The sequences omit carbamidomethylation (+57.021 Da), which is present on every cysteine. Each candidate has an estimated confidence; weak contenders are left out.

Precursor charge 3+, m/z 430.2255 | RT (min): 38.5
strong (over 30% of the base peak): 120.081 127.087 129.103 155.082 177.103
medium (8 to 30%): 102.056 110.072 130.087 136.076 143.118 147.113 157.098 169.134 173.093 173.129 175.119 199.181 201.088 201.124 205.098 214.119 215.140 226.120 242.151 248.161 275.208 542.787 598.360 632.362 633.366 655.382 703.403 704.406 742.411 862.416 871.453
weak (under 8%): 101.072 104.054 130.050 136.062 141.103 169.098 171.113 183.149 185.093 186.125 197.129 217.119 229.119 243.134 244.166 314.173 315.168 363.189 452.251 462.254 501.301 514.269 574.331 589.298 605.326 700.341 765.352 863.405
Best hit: GFGGVESGPPEKK, probability 0.99
Mods: none
Calculated monoisotopic mass: 1287.6459 Da
Precursor mass error: +6.8 ppm
Explained intensity: 50%
Backbone bonds with an ion: 9 of 12
Protein: Very long-chain specific acyl-CoA dehydrogenase, mitochondrial (NEMVEDRAFT_v1g226991, A7SA87)
Residues: 213-225
Taxon: Nematostella vectensis
Order not shown by the fragments: G1-F2, G4-V5, P10-E11
Annotated peaks:
147.113	y1
275.208	y2
501.301	y4
598.360	y5
655.382	y6
742.411	y7
871.453	y8
514.269	y10^2
542.787	y11^2
205.098	b2
129.103	y1-18
130.087	y1-17
242.151	y4-18^2
177.103	a2
214.119	int(GGV)
452.251	int(PPEK)
102.056	imm E
120.081	imm F

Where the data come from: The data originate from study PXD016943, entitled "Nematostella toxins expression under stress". Species: Nematostella vectensis. Sample details: material: whole polyps (3 females pooled); strain: North Carolina population; treatment: control (20 °C, normal conditions). Proteins were subjected to digestion with trypsin. Run on Q Exactive, fragmented with HCD.